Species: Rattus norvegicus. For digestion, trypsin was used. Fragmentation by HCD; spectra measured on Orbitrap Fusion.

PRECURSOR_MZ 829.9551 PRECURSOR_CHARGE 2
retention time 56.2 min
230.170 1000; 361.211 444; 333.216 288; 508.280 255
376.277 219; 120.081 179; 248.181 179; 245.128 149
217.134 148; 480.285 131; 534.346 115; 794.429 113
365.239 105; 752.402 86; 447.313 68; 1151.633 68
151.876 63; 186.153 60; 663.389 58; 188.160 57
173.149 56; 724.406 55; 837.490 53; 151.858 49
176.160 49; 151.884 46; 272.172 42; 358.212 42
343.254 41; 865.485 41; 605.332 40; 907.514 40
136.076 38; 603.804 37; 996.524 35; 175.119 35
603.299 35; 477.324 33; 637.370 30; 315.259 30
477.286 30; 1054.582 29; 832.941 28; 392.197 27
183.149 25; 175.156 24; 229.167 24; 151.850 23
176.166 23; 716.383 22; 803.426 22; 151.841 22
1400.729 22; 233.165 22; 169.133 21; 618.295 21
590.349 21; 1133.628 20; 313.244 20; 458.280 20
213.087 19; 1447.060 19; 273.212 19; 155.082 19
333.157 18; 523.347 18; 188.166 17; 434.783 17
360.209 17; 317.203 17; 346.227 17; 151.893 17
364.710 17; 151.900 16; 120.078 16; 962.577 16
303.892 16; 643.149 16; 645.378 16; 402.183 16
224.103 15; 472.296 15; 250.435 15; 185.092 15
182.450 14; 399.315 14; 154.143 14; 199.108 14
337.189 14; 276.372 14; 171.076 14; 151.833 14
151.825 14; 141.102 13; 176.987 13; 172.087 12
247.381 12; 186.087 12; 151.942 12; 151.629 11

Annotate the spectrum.
120.08  F immonium
230.17  cleaved tag
333.22  a1
358.21  PFI internal
361.21  b1
376.28  y1
392.20  FPF internal
477.32  y2
480.29  a2
508.28  b2
534.35  y3
605.33  b3
618.30  PFIME internal
645.38  y4-H2O
663.39  y4
724.41  a4
752.40  b4
794.43  y5
837.49  a5
865.49  b5
907.51  y6
996.52  b6
1054.58  y7
1133.63  y8-H2O
1151.63  y8

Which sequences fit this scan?
[+229.1629]-MFPFIMEGTK[+229.1629]
Match probability: 0.99

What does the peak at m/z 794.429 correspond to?
The ion y5 gives the peak at m/z 794.429; it corresponds to the last 5 residues (MEGTK), charge 1+.

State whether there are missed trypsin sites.
It has none.